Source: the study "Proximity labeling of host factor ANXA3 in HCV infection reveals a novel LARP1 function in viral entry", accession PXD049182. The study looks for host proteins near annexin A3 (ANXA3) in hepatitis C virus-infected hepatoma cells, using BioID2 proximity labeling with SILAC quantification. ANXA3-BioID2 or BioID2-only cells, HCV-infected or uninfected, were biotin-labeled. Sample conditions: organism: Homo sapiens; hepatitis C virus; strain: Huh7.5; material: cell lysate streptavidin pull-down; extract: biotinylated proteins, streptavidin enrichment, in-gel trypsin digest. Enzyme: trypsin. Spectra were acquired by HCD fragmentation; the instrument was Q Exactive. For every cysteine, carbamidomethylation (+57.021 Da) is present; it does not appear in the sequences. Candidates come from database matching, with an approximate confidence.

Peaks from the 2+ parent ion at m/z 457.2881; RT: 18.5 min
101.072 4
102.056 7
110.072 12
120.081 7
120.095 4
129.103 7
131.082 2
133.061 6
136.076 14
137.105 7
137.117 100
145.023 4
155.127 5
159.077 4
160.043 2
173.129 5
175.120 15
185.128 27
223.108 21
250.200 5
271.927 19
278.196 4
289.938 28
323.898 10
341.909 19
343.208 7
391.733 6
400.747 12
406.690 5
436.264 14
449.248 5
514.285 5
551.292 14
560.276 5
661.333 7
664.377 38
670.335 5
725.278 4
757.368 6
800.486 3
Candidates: {"LK[Label:13C(6)15N(2)]LDK[Label:13C(6)15N(2)]DR[Label:13C(6)15N(4)]": "confident, 99%"}
Formula: C20[13C]18H70N4[15N]8O12 | Calculated mass: 912.5603 Da | Precursor error: +1.5 ppm | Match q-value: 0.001 | Measured neutral mass: 912.562 Da
Labelled peaks:
y5 664.377
y1 185.128
y4 551.292
y3 436.264
y6^2 400.747
b2 250.200
y6 800.486